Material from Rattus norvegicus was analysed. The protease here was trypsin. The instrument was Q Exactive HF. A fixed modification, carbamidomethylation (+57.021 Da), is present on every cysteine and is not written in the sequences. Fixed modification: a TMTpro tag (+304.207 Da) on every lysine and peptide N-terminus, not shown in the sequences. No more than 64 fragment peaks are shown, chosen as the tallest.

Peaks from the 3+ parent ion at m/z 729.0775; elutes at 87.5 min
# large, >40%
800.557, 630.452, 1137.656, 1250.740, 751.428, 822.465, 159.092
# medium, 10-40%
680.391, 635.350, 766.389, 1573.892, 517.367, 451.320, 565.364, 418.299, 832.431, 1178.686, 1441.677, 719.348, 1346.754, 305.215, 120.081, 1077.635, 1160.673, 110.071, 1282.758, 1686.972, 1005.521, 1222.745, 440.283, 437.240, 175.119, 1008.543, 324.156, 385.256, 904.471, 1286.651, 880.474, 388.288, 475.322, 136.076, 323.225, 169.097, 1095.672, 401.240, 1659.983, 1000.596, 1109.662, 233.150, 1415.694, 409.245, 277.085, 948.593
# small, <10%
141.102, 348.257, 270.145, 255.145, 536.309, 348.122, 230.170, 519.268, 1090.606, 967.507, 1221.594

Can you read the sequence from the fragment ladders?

The precursor's neutral mass is 2184.211 Da, given m/z 729.0775 and charge 3+.

y ladder, starting at 19.018 for water plus a proton, read from the C-terminus:
y1 451.320: +432.302 = K(+304.21)
y2 565.364: +114.044 = N
y3 680.391: +115.027 = D
y4 751.428: +71.037 = A
y5 822.465: +71.037 = A
y6 1008.543: +186.078 = W
Spacing between the final y ion and MH+: 1176.67 = an unresolved gap

b ladder, read from the N-terminal end, beginning with a proton (1.007):
b1 418.299: +417.292 = L/I with the terminal +304.21
b2 517.367: +99.068 = V
b3 630.452: +113.085 = L/I
b5 800.557: +170.105 = possibly A + V, or G + L/I

Joining the ladders at b 800.557 and y 1008.543: 377.13 = an unresolved gap

Together the steps give LVL<gap 170.105><gap 377.13>WAADNK, with each open stretch written as its mass. L stands for leucine or isoleucine, which have the same mass.

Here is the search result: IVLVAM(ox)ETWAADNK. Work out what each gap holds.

VA weighs 170.106, for the gap of 170.105.
M(ox)ET weighs 377.126, for the gap of 377.13.
Its calculated mass is 2184.211 Da, and the precursor gives 2184.211.

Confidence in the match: 99%
Fragment annotation: 159.09 imm W | 305.22 intact tag | 348.12 AM(ox)E internal | 418.30 b1+ | 451.32 y1+ | 517.37 b2+ | 565.36 y2+ | 630.45 b3+ | 680.39 y3+ | 751.43 y4+ | 800.56 b5+ | 822.47 y5+ | 1008.54 y6+